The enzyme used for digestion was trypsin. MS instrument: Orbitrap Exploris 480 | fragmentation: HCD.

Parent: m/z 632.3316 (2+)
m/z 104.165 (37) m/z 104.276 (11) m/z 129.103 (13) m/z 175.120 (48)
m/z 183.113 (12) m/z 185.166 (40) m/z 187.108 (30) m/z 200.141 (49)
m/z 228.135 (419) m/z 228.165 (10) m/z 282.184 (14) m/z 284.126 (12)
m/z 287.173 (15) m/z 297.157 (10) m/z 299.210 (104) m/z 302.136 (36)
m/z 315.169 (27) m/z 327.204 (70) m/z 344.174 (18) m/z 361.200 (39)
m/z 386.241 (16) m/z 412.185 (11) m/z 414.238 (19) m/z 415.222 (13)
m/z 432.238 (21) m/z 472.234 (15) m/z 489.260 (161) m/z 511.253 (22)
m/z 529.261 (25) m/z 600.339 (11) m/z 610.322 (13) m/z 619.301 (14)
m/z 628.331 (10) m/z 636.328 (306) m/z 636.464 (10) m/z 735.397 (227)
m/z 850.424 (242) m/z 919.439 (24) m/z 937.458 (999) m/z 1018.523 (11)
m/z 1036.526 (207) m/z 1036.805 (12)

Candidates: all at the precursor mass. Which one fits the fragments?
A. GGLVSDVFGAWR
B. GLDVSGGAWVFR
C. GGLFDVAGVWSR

A. b and y ions that find a matching peak: 14 for A, 4 for B and 3 for C.

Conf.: 0.99
Explained peaks:
m/z 175.12: y1 +R
m/z 361.20: y2 +W
m/z 432.24: y3 +A
m/z 489.26: y4 +G
m/z 636.33: y5 +F
m/z 735.40: y6 +V
m/z 850.42: y7 +D
m/z 937.46: y8 +S
m/z 1036.53: y9 +V
m/z 228.14: b3 +GGL
m/z 327.20: b4 +V
m/z 414.24: b5 +S
m/z 529.26: b6 +D
m/z 628.33: b7 +V
m/z 344.17: y2-NH3
m/z 472.23: y4-NH3
m/z 619.30: y5-NH3
m/z 919.44: y8-H2O
m/z 1018.52: y9-H2O
m/z 511.25: b6-H2O
m/z 610.32: b7-H2O
m/z 200.14: a3
m/z 299.21: a4
m/z 386.24: a5
m/z 600.34: a7
m/z 187.11: int VS
m/z 284.13: int VSD-H2O
m/z 302.14: int VSD
m/z 415.22: int LVSD